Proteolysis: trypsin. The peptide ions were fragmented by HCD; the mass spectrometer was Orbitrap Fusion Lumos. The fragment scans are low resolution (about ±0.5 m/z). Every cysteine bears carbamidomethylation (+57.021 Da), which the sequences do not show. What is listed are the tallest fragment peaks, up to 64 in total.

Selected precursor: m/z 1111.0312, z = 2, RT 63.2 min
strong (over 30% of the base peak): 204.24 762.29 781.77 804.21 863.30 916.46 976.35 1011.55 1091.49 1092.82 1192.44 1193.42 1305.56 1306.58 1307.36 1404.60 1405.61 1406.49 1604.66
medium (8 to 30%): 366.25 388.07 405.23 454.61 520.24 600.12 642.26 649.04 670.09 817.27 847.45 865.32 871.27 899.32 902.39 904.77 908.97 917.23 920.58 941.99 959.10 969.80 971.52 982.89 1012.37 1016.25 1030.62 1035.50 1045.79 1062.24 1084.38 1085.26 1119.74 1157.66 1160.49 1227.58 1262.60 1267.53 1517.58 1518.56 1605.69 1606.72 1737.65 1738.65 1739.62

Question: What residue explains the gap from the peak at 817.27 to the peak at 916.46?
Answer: A difference of 99.19 is observed; it matches valine (V), residue mass 99.07.

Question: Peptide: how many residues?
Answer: Its length is 21 residues.

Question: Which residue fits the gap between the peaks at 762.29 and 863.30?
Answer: The difference is 101.01, which corresponds to threonine (T), residue mass 101.05.

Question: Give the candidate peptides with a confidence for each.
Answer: GGSDNDASLVITDLTLEDYGR[Label:13C(6)15N(4)]
Confidence: 0.99

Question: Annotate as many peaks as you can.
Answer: 388.07 (y3-NH3), 405.23 (y3), 520.24 (y4), 600.12 (b7-NH3), 649.04 (y5), 762.29 (y6), 817.27 (b9), 863.30 (y7), 899.32 (b10-NH3), 916.46 (b10), 976.35 (y8), 1091.49 (y9), 1192.44 (y10), 1193.42 (y10 M+1), 1305.56 (y11), 1306.58 (y11 M+1), 1404.60 (y12), 1405.61 (y12 M+1), 1517.58 (y13), 1518.56 (y13 M+1), 1604.66 (y14), 1605.69 (y14 M+1)